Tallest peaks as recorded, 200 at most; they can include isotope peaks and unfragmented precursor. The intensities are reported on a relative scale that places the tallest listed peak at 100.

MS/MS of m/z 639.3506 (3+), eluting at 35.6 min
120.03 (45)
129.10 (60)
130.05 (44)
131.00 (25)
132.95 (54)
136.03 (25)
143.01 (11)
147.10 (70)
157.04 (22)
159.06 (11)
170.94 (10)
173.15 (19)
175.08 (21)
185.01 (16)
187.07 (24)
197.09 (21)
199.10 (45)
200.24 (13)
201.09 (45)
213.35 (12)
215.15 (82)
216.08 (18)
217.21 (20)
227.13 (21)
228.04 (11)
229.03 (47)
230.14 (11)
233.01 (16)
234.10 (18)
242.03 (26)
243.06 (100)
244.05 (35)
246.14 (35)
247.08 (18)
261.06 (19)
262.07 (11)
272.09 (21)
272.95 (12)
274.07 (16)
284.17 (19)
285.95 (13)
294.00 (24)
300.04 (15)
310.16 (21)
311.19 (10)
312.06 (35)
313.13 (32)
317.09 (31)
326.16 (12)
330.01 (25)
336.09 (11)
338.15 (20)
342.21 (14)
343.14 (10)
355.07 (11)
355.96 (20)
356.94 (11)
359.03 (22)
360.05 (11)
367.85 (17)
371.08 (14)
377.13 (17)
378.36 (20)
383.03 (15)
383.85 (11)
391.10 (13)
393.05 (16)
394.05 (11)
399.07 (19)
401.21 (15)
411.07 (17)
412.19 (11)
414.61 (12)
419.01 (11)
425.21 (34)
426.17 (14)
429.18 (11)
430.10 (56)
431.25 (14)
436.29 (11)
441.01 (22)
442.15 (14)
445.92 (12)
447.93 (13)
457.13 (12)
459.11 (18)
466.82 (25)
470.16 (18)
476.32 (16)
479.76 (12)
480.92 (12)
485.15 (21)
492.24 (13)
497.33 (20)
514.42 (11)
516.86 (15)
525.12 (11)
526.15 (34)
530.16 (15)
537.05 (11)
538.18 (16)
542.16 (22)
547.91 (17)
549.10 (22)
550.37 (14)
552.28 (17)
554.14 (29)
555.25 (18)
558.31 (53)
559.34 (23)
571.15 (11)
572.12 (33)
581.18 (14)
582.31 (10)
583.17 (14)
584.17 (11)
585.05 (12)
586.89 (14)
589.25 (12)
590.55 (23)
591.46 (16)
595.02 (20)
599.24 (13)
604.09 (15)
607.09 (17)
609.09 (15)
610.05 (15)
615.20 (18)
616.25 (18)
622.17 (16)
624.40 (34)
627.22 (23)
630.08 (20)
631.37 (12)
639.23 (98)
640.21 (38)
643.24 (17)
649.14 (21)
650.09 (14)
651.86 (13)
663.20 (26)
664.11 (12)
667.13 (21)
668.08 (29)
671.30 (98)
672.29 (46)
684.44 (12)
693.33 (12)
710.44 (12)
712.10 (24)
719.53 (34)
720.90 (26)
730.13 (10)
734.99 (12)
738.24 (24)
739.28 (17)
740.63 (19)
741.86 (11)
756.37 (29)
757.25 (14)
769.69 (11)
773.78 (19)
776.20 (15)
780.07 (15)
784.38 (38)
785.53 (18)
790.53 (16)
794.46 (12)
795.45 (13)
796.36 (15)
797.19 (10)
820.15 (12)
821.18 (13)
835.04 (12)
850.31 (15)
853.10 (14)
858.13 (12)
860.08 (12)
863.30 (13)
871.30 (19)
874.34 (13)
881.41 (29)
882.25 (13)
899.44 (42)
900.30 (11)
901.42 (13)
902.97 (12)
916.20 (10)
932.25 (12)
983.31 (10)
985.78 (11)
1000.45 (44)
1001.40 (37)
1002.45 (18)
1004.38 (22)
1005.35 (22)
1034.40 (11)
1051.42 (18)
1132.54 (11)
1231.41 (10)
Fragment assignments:
ion	m/z
y1 +K	147.10
y2 +V	246.14
y3 +A	317.09
y4 +L	430.10
y5 +Q	558.31
y6 +L	671.30
y7 +L	784.38
y8 +D	899.44
y9 +T	1000.45
b2 +EL	243.06
b4 +IE	485.15
b5 +S	572.12
b7 +IA	756.37
a2	215.15
y4 isotope	431.25
y5 isotope	559.34
y6 isotope	672.29
b7 isotope	757.25
y7 isotope	785.53
y8 isotope	900.30
Putative peptide: ELIESIAC(+57.02)TDLLQLAVK (0.99)
Mods: carbamidomethylation on C8
Theoretical neutral mass: 1915.0336 Da
Precursor mass error: -1.9 ppm
Share of listed intensity explained: 20%
Bonds covered: 13 of 16
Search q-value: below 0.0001
Protein match: Chromosome transmission fidelity 4 (Ctf4, Q494K2)
Measured neutral mass: 1915.030 Da

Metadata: The study's record names Drosophila melanogaster and Homo sapiens. The sample: strain: S2. Peptides were generated by digestion with trypsin. What were the spectra measured on? Orbitrap Fusion. Fragment m/z values are accurate only to about 0.5.